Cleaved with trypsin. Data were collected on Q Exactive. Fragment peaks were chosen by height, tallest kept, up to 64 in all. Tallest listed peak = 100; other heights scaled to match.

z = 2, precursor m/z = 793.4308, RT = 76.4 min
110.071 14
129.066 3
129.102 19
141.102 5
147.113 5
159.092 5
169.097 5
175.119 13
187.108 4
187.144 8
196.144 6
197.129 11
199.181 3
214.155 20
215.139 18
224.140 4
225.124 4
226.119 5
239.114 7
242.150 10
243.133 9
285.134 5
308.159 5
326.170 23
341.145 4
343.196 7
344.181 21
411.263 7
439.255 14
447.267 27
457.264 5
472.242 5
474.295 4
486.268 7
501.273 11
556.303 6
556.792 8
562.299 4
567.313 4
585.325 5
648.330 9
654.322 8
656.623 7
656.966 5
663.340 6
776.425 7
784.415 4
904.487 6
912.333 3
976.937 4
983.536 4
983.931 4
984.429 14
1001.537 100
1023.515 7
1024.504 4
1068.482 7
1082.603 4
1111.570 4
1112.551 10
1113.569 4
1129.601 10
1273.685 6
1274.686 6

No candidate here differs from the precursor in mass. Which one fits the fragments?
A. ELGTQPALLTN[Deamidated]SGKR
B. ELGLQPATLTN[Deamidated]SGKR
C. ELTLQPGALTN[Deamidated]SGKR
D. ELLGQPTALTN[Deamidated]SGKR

Answer: C, ELTLQPGALTN[Deamidated]SGKR.

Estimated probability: 99%
Interpreted peaks:
1001.537 → y10
447.267 → y4
326.170 → b3-18
344.181 → b3
214.155 → int. LQ-28
215.139 → a2
439.255 → b4-18
175.119 → y1
501.273 → y10^2
1129.601 → y11
242.150 → int. LQ
1112.551 → y11-17
243.133 → b2
556.792 → y11-17^2
343.196 → int. TLQ
776.425 → y7
556.303 → y11-18^2
663.340 → y6
904.487 → y9
226.119 → int. QP
457.264 → b4
585.325 → b5
225.124 → b2-18
562.299 → y5
567.313 → b5-18
1111.570 → y11-18
983.536 → y10-18
784.415 → parent-18^2
129.066 → int. GA